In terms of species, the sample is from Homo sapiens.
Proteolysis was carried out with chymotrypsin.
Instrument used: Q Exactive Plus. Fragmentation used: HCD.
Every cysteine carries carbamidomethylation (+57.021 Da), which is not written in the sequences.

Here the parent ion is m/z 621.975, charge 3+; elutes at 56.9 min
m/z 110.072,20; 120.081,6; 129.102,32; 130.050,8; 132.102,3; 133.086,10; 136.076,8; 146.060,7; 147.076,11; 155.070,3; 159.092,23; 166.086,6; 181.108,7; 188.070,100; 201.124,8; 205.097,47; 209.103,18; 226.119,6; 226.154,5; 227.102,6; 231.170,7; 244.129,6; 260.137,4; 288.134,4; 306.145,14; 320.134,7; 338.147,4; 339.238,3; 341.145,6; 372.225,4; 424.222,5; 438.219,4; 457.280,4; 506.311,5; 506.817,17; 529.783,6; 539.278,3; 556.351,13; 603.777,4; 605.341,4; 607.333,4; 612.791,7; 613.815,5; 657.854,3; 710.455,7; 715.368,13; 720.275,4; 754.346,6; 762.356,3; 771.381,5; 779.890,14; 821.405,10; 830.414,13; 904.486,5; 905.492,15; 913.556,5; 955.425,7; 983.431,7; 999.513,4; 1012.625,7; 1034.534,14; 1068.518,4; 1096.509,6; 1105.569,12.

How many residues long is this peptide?
The peptide is 15 residues long.

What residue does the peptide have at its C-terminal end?
Tryptophan, W.

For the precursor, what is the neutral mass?
The expression (m/z − 1.00728) × 3 evaluates to 1862.903 Da.

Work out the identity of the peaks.
205.097 y1
306.145 y2
244.129 b2
372.225 b3
710.455 b6
607.333 b10 2+
657.854 b11 2+
715.368 b12 2+
779.890 b13 2+
830.414 b14 2+
288.134 y2-H2O
226.119 b2-H2O
227.102 b2-NH3
771.381 b13-NH3 2+
821.405 b14-H2O 2+
339.238 PKL internal
341.145 PEN internal
136.076 immonium Y
159.092 immonium W

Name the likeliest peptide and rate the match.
{"KDKPKLPENYTDETW": "high, 99%"}

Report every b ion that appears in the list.
b2, b3, b6, b10, b11, b12, b13 and b14.

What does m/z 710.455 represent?
m/z 710.455: b6, the first 6 residues (KDKPKL), charge 1+.

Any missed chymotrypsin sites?
1 in total, after Y10.

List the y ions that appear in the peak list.
y1 and y2.